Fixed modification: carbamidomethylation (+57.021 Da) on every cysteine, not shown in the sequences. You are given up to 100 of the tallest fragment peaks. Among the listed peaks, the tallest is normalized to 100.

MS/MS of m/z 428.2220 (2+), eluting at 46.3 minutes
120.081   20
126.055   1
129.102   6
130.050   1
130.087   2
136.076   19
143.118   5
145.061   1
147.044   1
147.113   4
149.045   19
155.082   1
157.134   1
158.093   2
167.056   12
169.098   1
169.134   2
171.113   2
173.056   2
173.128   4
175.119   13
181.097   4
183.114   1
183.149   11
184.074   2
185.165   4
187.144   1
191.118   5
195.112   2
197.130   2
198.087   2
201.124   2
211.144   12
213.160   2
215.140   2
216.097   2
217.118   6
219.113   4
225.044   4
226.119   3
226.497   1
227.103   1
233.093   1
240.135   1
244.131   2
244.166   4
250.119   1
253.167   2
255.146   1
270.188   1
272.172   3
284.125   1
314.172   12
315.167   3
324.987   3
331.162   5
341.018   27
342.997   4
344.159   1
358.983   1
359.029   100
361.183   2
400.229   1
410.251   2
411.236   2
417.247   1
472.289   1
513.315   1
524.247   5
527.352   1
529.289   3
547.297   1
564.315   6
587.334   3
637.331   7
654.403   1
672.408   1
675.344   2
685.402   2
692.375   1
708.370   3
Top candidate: FAIYADR
Estimated probability: 85%
Runners-up: FALYADR, probability 10%
I/L variants: identical fragment masses.
Chemical formula: C40H58N10O11 | Share of listed intensity explained: 20% | Bond coverage: 5 of 6 | Measured neutral mass: 854.429 Da
Annotated peaks for the leading candidate:
imm. F: 120.081
imm. Y: 136.076
y1-NH3: 158.093
y1: 175.119
a2: 191.118
b2: 219.113
y3-NH3: 344.159
y3: 361.183
y4: 524.247
y5: 637.331
y6: 708.370

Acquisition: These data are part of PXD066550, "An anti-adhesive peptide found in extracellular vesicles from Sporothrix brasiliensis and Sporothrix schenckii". This one is from Sporothrix sp. The proteins were cleaved with trypsin. Measured on Orbitrap Exploris 480 (HCD).